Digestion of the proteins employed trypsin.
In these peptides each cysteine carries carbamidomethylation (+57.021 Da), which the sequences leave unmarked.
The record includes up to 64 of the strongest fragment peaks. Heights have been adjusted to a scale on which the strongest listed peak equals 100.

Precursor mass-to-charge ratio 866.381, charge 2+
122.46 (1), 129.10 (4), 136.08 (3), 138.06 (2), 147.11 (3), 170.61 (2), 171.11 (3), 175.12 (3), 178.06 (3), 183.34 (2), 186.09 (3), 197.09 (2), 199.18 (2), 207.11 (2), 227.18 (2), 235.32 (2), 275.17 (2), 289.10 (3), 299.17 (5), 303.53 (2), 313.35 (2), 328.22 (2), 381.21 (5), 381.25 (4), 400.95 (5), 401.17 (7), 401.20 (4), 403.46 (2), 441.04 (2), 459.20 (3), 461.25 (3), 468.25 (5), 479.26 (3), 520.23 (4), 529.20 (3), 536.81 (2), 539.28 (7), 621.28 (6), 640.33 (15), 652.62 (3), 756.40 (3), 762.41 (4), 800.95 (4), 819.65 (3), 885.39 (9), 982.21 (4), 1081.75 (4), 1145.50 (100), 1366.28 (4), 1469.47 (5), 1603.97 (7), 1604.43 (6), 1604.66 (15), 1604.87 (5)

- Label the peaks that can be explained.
  y1	175.12
y5	520.23
y6	621.28
y8	885.39
y10	1145.50
b2	171.11
b3	299.17
b4	459.20
GQ internal	186.09
QC internal	289.10
immonium Y	136.08

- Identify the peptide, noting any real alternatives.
  LGQCQPYTYTGCGAR (confidence 0.99)